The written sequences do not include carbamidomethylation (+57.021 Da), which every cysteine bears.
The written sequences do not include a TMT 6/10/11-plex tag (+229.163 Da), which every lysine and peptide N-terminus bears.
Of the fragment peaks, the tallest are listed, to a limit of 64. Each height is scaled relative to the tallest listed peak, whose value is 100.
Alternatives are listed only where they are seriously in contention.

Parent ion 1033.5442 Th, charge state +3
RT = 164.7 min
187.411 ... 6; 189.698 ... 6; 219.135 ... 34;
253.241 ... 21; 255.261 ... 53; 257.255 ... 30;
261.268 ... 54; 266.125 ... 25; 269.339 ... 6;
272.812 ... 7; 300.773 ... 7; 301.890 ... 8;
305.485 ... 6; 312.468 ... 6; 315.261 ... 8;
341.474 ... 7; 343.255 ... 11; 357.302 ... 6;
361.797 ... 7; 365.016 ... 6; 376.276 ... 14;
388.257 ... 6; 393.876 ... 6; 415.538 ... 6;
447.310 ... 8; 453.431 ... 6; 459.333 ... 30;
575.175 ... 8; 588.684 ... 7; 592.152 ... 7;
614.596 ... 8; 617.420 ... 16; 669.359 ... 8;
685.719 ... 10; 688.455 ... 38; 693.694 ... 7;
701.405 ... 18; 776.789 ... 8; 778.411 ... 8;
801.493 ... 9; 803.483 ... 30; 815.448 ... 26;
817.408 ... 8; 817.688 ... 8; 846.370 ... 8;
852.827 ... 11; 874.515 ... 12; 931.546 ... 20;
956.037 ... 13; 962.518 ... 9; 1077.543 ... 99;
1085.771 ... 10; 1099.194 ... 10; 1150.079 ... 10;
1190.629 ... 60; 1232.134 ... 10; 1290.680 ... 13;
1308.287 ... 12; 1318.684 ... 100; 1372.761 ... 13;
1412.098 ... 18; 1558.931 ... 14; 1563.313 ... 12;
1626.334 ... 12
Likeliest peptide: LTQENFDLQHQVQELDGAN(deam)AGLAK
Certainty: confident, 99%
Calculated monoisotopic mass: 3097.6086 Da; Error: +0.7 ppm; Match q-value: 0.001
Fragment annotation: 376.28 y1, 447.31 y2, 617.42 y4, 688.46 y5, 803.48 y6, 874.52 y7, 931.55 y8, 343.26 b1, 701.41 b4, 815.45 b5, 962.52 b6, 1077.54 b7, 1190.63 b8, 1318.68 b9, 315.26 a1, 266.13 internal QH

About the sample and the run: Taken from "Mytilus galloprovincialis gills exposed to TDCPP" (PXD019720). Sampled organism(s): Mytilus galloprovincialis. The sample: run type: fraction series; material: gills; mixed conditions: control, solvent control (acetone) and TDCPP 10 µg/L at 7 and 28 days; extract: high pH reversed-phase peptide fraction; fraction: fraction 4. Digest: trypsin. MS/MS acquired on LTQ Orbitrap Elite.